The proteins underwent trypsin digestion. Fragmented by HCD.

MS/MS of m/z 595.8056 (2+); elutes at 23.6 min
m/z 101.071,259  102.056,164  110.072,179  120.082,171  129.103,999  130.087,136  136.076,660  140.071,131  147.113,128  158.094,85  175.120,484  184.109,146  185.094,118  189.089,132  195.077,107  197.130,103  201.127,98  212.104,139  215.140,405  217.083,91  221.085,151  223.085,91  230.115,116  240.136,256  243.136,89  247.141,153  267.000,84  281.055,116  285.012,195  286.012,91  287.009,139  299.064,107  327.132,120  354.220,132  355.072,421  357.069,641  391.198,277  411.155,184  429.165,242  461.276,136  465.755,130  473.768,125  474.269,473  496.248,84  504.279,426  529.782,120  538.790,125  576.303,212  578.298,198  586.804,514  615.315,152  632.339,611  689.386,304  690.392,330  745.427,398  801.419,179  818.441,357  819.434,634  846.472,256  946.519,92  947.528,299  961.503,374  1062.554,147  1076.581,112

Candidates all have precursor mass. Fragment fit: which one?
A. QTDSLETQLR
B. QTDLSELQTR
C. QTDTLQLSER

QTDTLQLSER, option C. In terms of matched b and y ions, the counts are 5 for A, 5 for B and 9 for C.

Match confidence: confident, 99%
Interpreted peaks:
m/z 101.071: a1
m/z 102.056: immonium E
m/z 158.094: y1-NH3
m/z 175.120: y1
m/z 212.104: b2-H2O
m/z 230.115: b2
m/z 327.132: b3-H2O
m/z 391.198: y3
m/z 429.165: b4-NH3
m/z 504.279: y4
m/z 586.804: precursor-H2O 2+
m/z 615.315: y5-NH3
m/z 632.339: y5
m/z 745.427: y6
m/z 846.472: y7
m/z 961.503: y8
m/z 1062.554: y9